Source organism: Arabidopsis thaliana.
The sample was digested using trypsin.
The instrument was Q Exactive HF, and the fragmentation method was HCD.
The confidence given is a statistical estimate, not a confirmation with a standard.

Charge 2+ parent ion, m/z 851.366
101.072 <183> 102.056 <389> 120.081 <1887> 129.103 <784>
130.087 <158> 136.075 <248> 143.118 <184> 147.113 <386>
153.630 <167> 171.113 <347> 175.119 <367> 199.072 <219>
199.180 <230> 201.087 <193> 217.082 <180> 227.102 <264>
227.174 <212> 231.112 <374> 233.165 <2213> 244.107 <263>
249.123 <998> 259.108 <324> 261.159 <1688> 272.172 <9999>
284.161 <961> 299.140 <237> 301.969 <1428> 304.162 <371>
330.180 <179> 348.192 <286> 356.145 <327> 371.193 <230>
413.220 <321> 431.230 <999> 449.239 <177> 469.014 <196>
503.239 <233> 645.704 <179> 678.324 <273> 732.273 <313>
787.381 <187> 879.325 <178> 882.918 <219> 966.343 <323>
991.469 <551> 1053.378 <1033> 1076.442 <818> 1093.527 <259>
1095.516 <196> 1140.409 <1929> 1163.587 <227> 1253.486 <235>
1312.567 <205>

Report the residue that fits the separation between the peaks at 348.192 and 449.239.
Here the gap is 101.047, a match for threonine (T) with its residue mass of 101.048.

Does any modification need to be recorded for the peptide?
Affirmative: oxidation on M9.

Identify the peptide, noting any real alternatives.
FLSTLSSSM(ox)DDDDPR
Assignment confidence: almost certain, 99%
Also possible: none close

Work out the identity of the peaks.
120.081 = immonium F; 175.119 = y1; 233.165 = a2; 261.159 = b2; 272.172 = y2; 330.180 = b3-H2O; 348.192 = b3; 431.230 = b4-H2O; 449.239 = b4; 732.273 = y6; 966.343 = y8; 1053.378 = y9; 1140.409 = y10; 1253.486 = y11

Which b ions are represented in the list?
b2, b3 and b4.

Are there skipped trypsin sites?
Count: 0.

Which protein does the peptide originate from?
E3 ubiquitin-protein ligase PRT6 (PRT6, F4KCC2), residues 1163 to 1177 (other genes whose proteins hold it: 2).